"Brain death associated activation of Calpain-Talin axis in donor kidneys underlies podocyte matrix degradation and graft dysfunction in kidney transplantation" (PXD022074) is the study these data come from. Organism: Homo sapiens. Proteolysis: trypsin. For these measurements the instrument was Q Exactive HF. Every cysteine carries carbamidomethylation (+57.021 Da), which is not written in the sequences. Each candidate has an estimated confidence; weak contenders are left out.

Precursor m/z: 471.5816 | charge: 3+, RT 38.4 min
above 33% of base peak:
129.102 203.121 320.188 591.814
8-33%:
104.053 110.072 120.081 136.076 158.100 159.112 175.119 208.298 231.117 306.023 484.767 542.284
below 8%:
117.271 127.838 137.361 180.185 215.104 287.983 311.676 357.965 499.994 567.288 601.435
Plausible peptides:
1. MVVDLTDPNRPR, probability 0.90
Elemental formula: C59H101N19O19S | Theoretical neutral mass: 1411.7242 Da | Explained intensity: 62% | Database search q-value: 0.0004 | Protein: RILP-like protein 2 (RILPL2, Q969X0) | Location: 121-132 | Stretches of unproven order: M1-V2, L5-D7, P8-P11
Labelled peaks:
320.188,y5++
203.121,a2
591.814,y10++
484.767,y8++
175.119,y1
104.053,imm M
231.117,b2
542.284,y9++
215.104,internal-VD
311.676,y5-NH3++